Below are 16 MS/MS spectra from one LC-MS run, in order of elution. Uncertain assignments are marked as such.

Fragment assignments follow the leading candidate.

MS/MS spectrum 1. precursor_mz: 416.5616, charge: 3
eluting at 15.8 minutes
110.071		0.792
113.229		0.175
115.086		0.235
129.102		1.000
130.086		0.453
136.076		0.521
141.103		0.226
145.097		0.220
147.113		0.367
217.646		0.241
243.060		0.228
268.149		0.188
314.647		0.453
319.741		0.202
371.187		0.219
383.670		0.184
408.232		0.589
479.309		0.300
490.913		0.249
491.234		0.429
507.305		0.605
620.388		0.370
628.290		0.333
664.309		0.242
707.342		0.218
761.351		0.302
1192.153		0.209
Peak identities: {"129.10": "y1-H2O", "110.07": "Imm-H", "507.31": "b5", "408.23": "b4", "314.65": "y5²⁺", "130.09": "y1-NH3", "491.23": "y4", "620.39": "b6", "147.11": "y1", "628.29": "y5", "479.31": "a5", "371.19": "y6²⁺"}
Shortlist:
#1 RPPGVLHC(cam)T(-h2o)TK 0.45
#2 RPPGVLHC(cam)TT(-h2o)K 0.45
The site of the modification is ambiguous.

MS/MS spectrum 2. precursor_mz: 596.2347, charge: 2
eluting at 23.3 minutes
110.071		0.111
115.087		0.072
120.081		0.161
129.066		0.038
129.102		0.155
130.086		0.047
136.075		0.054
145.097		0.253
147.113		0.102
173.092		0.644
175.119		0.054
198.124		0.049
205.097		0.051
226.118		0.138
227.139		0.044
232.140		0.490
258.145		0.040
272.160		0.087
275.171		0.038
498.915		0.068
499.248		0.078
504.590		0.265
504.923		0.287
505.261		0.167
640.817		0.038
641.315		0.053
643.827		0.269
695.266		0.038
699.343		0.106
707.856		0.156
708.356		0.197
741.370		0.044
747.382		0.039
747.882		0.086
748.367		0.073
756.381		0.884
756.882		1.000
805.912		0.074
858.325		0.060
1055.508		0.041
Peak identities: {"120.08": "Imm-F", "129.10": "y1-H2O", "147.11": "y1", "858.33": "y8", "136.08": "Imm-Y", "205.10": "b2", "130.09": "y1-NH3", "695.27": "y7"}
Shortlist:
#1 FGEYCSGEDGK 0.80

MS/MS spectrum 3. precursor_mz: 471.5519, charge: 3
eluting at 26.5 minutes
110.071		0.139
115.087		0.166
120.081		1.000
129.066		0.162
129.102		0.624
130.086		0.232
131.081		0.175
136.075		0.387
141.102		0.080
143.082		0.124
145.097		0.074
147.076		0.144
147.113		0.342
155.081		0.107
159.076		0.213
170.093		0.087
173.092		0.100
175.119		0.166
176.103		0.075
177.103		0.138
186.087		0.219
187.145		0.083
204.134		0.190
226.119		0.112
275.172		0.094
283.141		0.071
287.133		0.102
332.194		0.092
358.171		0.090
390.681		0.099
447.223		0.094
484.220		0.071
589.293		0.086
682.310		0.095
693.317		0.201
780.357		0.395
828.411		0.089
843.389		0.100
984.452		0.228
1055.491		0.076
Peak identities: {"120.08": "Imm-F", "129.10": "y1-H2O", "780.36": "y7", "136.08": "Imm-Y", "147.11": "y1", "130.09": "y1-NH3", "984.45": "y9", "186.09": "GQ internal", "159.08": "b2", "693.32": "y6", "131.08": "y2²⁺", "115.09": "AA-CO internal", "129.07": "AG internal", "143.08": "AA internal", "287.13": "b3", "390.68": "y7²⁺", "447.22": "y4", "332.19": "y3", "358.17": "b4", "1055.49": "y10", "484.22": "y9-NH3²⁺"}
Shortlist:
#1 TGQAAGFSYT(-h2o)DANK 0.80

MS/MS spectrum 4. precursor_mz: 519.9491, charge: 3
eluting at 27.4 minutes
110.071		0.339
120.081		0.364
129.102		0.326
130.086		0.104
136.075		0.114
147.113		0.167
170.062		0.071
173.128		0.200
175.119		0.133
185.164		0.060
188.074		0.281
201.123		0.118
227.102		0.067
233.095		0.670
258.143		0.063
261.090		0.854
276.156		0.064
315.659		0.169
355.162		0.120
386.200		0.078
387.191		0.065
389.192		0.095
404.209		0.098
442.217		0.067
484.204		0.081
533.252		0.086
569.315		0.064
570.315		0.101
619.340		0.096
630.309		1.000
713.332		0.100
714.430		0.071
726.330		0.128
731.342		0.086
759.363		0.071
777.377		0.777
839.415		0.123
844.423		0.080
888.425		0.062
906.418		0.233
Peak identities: nothing assigned
Shortlist: no reliable match

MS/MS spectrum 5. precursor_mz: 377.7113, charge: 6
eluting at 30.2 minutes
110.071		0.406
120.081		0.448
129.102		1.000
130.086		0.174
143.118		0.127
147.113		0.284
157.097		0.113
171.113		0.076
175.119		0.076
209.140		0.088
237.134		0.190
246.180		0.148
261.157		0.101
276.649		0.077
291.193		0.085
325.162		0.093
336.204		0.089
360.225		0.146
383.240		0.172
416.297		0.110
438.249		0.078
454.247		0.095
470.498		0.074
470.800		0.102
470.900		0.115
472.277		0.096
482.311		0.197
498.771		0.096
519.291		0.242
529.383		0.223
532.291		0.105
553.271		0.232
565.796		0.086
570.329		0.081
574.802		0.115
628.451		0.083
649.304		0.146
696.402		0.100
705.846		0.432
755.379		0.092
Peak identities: {"129.10": "y1-H2O", "120.08": "Imm-F", "110.07": "Imm-H", "147.11": "y1", "482.31": "y4", "130.09": "y1-NH3", "383.24": "y3", "246.18": "y2", "143.12": "a2", "696.40": "y6", "336.20": "VVH internal", "291.19": "y5²⁺", "171.11": "b2"}
Shortlist:
#1 IGVITNRERHPGSFDVVHVK isolated at M+1 0.90
Theoretical neutral mass: 2259.2236 Da
Explained intensity: 49%
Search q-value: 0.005
Stretches of unproven order: I1-G2, V3-F14

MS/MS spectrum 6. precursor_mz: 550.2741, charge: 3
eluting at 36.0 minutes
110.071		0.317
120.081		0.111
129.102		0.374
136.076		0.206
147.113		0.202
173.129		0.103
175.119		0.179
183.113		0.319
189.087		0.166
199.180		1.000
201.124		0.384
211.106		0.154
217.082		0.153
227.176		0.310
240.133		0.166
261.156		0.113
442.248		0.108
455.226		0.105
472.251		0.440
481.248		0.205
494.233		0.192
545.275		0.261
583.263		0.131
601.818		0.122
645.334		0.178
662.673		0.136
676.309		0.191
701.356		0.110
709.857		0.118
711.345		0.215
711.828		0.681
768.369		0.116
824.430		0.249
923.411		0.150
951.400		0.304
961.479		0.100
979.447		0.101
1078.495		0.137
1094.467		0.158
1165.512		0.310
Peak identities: {"199.18": "a2", "711.83": "y14²⁺", "472.25": "y4", "129.10": "y1-H2O", "227.18": "b2", "1165.51": "y11", "147.11": "y1", "676.31": "y13²⁺", "1094.47": "y10", "1078.50": "b11", "583.26": "y11²⁺", "768.37": "y15²⁺", "261.16": "y2", "455.23": "y4-NH3", "979.45": "y9"}
Shortlist:
#1 LIASVADDEAAVPNNK + a sodium ion in place of a proton (+21.982 Da) (site open) 0.90
Taxon: Mus musculus

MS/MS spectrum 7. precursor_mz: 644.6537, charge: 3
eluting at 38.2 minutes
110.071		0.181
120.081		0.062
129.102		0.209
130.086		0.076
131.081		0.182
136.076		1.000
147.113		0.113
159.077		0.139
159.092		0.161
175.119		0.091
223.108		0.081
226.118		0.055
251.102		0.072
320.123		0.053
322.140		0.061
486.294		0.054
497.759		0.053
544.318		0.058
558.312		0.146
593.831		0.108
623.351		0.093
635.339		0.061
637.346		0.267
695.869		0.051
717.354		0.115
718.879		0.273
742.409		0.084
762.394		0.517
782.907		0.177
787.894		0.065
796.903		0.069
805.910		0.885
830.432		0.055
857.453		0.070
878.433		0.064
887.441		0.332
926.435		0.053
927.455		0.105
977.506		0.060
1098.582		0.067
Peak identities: {"136.08": "Imm-Y", "805.91": "y15²⁺", "762.39": "y14²⁺", "887.44": "y16²⁺", "718.88": "y13²⁺", "637.35": "y12²⁺", "131.08": "a2", "558.31": "y10²⁺", "159.08": "b2", "593.83": "y11²⁺", "175.12": "y1", "223.11": "YS-CO internal", "251.10": "YS internal", "796.90": "y15-H2O²⁺", "1098.58": "y10-NH3", "878.43": "y16-H2O²⁺", "322.14": "b3"}
Shortlist:
#1 SAYSSYSAPVS(fo)SSLSVRR 0.10
#2 SAYSSYSAPVSS(fo)SLSVRR 0.10
#3 SAYSSYSAPVSSS(fo)LSVRR 0.10
#4 SAYSSYSAPVSSSLS(fo)VRR 0.10
The site of the modification is ambiguous.

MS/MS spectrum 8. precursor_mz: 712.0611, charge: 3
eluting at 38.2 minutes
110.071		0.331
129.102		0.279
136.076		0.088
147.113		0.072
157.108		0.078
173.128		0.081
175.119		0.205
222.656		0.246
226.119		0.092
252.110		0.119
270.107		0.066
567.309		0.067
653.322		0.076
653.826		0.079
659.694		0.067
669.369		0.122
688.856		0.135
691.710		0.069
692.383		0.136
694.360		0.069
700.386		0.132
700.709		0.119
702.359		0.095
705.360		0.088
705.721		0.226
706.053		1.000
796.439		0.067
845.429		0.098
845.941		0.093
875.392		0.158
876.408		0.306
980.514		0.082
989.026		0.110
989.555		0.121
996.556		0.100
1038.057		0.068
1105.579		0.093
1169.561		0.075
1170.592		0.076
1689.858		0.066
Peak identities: {"706.05": "parent-NH3³⁺", "110.07": "Imm-H", "222.66": "y3²⁺", "705.72": "parent-H2O³⁺", "175.12": "y1", "688.86": "b11²⁺", "669.37": "y11²⁺", "252.11": "HN internal", "989.03": "y16²⁺", "996.56": "b8", "845.43": "b14²⁺", "980.51": "y16-NH3²⁺", "157.11": "y1-H2O", "659.69": "y16³⁺", "567.31": "b9²⁺", "796.44": "b6", "1689.86": "b14"}
Shortlist:
#1 RLFLHESIHNEVVDRLR isolated at M+1 0.90
Theoretical neutral mass: 2132.1603 Da
Explained intensity: 55%
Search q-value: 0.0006
Taxon: Mus musculus
Stretches of unproven order: L2-E6, S7-I8, N10-E11, V12-D14, R15-L16

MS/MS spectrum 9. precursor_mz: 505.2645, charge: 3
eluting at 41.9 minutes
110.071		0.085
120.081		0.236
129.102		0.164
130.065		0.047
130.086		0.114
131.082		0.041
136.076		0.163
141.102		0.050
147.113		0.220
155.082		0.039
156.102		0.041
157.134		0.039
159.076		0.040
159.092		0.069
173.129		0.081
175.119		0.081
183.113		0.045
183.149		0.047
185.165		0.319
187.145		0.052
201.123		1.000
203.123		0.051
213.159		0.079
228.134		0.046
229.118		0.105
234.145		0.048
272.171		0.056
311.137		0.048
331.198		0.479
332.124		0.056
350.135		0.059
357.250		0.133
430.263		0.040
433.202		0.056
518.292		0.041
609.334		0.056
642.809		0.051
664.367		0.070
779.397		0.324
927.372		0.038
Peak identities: {"185.17": "a2", "147.11": "y1", "129.10": "y1-H2O", "136.08": "Imm-Y", "357.25": "y3", "130.09": "y1-NH3", "110.07": "Imm-H", "213.16": "b2", "159.09": "Imm-W", "609.33": "y5", "642.81": "y10-NH3²⁺"}
Shortlist:
#1 LVQAQYW(ox)HDPIK 0.35

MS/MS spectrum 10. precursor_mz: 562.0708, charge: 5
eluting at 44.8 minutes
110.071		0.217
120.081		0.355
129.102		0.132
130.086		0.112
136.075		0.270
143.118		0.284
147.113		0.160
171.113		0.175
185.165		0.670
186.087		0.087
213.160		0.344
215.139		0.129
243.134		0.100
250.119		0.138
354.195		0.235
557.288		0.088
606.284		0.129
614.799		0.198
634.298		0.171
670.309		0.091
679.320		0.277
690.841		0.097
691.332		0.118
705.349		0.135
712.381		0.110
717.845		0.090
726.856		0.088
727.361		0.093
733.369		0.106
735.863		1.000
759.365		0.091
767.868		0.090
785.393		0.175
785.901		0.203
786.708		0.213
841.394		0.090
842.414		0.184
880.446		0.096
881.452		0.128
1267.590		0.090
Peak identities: {"120.08": "Imm-F", "143.12": "a2", "136.08": "Imm-Y", "354.20": "y6²⁺", "110.07": "Imm-H", "786.71": "y20³⁺", "171.11": "b2", "634.30": "y11²⁺", "147.11": "y1", "129.10": "y1-H2O", "130.09": "y1-NH3", "733.37": "y19³⁺", "690.84": "y12²⁺", "759.37": "y13²⁺", "1267.59": "y11"}
Shortlist:
#1 VANYC(cam)STHLLEHITTNEDFRAADK isolated at M+1 0.90
Theoretical neutral mass: 2804.3188 Da
Explained intensity: 36%
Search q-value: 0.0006
Taxon: Mus musculus
Stretches of unproven order: V1-A2, N3-Y4, S6-E11, T14-D18, F19-D23

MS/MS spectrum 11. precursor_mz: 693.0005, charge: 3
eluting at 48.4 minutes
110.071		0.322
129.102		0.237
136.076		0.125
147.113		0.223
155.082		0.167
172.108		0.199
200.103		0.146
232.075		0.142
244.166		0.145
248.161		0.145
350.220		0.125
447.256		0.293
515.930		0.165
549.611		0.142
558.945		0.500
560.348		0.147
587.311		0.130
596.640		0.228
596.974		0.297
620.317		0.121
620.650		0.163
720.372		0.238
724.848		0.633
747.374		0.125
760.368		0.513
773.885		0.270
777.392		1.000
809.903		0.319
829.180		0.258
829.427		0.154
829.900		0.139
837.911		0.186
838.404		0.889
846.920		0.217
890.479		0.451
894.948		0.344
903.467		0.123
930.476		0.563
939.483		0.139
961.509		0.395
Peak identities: {"724.85": "y13²⁺", "760.37": "y14²⁺", "809.90": "y15²⁺", "129.10": "y1-H2O", "147.11": "y1", "232.08": "b3"}
Shortlist:
#1 AGCQVVAPSDMMDGRVEAIK 0.90
Theoretical neutral mass: 2075.9802 Da
Precursor mass error: -0.3 ppm
Explained intensity: 19%
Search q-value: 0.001
Stretches of unproven order: A1-C3, Q4-V5, P8-I19

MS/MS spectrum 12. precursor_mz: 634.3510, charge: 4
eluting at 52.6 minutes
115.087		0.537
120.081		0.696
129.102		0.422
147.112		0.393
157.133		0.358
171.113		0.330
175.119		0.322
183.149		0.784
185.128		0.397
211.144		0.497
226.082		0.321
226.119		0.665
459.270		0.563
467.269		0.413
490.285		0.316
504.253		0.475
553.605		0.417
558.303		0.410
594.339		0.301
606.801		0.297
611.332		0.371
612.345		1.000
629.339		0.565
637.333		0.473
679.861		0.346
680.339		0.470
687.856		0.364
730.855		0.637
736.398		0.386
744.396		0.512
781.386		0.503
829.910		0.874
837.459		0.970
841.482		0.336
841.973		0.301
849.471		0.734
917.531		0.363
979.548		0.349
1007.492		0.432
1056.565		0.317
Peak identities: {"612.35": "b6", "837.46": "b8", "849.47": "y15²⁺", "120.08": "Imm-F", "629.34": "y11²⁺", "459.27": "y8²⁺", "736.40": "y13²⁺", "917.53": "y8", "679.86": "y12²⁺", "175.12": "y1", "594.34": "b6-H2O"}
Shortlist:
#1 RPGTLSPQP(ox)LLTPQDPAALSFRR 0.20
#2 RPGTLSPQPLLTP(ox)QDPAALSFRR 0.15
The site of the modification is ambiguous.

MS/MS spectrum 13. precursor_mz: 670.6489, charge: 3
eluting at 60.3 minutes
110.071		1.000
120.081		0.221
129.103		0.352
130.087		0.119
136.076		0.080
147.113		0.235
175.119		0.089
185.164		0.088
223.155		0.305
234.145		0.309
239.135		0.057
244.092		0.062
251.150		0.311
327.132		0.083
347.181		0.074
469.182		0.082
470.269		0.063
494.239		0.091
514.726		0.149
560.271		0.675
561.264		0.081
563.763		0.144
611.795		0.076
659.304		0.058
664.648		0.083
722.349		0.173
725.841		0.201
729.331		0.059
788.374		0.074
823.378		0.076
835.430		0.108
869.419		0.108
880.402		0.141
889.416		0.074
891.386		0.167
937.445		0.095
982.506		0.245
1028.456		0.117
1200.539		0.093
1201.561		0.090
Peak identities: {"110.07": "Imm-H", "560.27": "y5", "129.10": "y1-H2O", "251.15": "b2", "234.15": "y2", "223.16": "a2", "982.51": "b8", "147.11": "y1", "120.08": "Imm-F", "725.84": "b12²⁺", "722.35": "b6", "891.39": "y8", "514.73": "y9²⁺", "880.40": "y15²⁺", "130.09": "y1-NH3", "1028.46": "y9", "835.43": "b7", "494.24": "b4", "327.13": "DPN internal", "664.65": "parent-H2O³⁺", "611.80": "b10²⁺", "823.38": "y14²⁺", "788.37": "y7", "347.18": "b3-H2O", "244.09": "NE internal"}
Shortlist:
#1 HLNEIDLFHCIDPNDSK 0.99
Theoretical neutral mass: 2008.9313 Da
Precursor mass error: -3.2 ppm
Explained intensity: 81%
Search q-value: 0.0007
Stretches of unproven order: H1-L2, I5-D6, I11-D12, P13-D15

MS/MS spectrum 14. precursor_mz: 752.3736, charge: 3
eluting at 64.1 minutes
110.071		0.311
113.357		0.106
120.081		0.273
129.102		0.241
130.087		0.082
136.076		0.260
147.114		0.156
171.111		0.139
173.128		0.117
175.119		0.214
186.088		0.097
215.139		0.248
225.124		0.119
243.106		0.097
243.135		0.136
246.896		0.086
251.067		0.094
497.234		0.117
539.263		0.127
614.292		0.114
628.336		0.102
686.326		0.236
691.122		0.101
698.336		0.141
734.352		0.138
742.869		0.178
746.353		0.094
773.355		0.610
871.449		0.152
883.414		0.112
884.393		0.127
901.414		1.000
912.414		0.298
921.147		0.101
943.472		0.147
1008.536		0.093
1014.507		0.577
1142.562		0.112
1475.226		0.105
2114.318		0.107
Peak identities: {"901.41": "y7", "773.36": "y6", "1014.51": "y8", "120.08": "Imm-F", "136.08": "Imm-Y", "215.14": "a2", "686.33": "y5", "175.12": "y1", "871.45": "b9", "698.34": "b7-NH3", "243.14": "b2", "539.26": "y4", "884.39": "y7-NH3", "225.12": "b2-H2O", "497.23": "b5-H2O", "883.41": "y7-H2O", "1142.56": "y9", "628.34": "b6", "186.09": "AN internal"}
Shortlist:
#1 Q(deam)LANSLSGVQNQLQSFNSYR 0.75
#2 QLAN(deam)SLSGVQNQLQSFNSYR 0.20
The site of the modification is ambiguous.

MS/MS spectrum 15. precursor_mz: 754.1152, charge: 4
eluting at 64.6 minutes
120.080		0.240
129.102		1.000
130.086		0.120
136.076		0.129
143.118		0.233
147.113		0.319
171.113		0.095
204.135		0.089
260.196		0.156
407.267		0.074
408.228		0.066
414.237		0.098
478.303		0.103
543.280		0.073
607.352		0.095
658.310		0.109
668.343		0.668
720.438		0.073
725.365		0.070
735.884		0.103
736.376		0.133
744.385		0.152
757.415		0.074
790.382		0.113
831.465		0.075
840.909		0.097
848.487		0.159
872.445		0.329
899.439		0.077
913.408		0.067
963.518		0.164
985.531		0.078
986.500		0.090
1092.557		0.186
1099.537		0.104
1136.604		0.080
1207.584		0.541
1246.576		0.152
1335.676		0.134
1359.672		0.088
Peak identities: {"129.10": "y1-H2O", "872.45": "b8", "147.11": "y1", "136.08": "Imm-Y", "130.09": "y1-NH3", "790.38": "y14²⁺", "658.31": "b12-NH3²⁺", "840.91": "y15²⁺", "204.14": "y2", "985.53": "b9", "757.42": "b7", "543.28": "y5-H2O"}
Shortlist:
#1 RSVVDSLDIESMTIEDEYSGPKLEDGK isolated at M+1 0.90
Theoretical neutral mass: 3011.4281 Da
Explained intensity: 37%
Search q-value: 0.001
Stretches of unproven order: R1-L7, E10-M12, I14-D25

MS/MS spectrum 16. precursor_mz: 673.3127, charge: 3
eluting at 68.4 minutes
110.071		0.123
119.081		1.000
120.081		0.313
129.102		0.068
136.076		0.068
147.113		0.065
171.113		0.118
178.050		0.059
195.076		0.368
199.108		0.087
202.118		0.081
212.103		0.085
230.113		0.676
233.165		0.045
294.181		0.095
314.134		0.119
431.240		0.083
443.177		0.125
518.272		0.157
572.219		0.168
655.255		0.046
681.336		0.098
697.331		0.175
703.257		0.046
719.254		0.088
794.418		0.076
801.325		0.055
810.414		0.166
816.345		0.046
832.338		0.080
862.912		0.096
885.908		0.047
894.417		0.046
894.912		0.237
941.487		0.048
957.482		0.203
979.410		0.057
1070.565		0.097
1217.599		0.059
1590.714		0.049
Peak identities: {"230.11": "b2", "120.08": "Imm-F", "894.91": "y14²⁺", "572.22": "PTDEE internal", "518.27": "y4", "443.18": "PTDE internal", "110.07": "Imm-H", "314.13": "PTD internal", "171.11": "PT-CO internal", "681.34": "y5", "294.18": "y2", "199.11": "PT internal", "212.10": "b2-H2O", "431.24": "y3", "202.12": "a2", "794.42": "y6", "136.08": "Imm-Y", "129.10": "y1-H2O", "147.11": "y1", "1217.60": "y9", "801.33": "b7", "1590.71": "y12", "941.49": "y7", "885.91": "y14-H2O²⁺", "655.26": "b6-NH3"}
Shortlist:
#1 TQPTDEEM(diox)LFIYSHFK 0.85
Theoretical neutral mass: 2016.9139 Da
Precursor mass error: +1.2 ppm
Explained intensity: 55%
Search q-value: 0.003
Taxon: Mus musculus
Stretches of unproven order: T1-Q2, P3-T4, D5-E7, M8-L9

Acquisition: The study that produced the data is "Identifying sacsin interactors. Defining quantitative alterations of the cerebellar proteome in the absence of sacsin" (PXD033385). The study covers Homo sapiens and Mus musculus. The sample: strain: C57BL/6; material: cerebellum; genotype: wild type; extract: whole tissue lysate (8 M urea); method: Orbitrap Exploris 480. Proteolysis was carried out with trypsin. MS2 fragmentation method: HCD.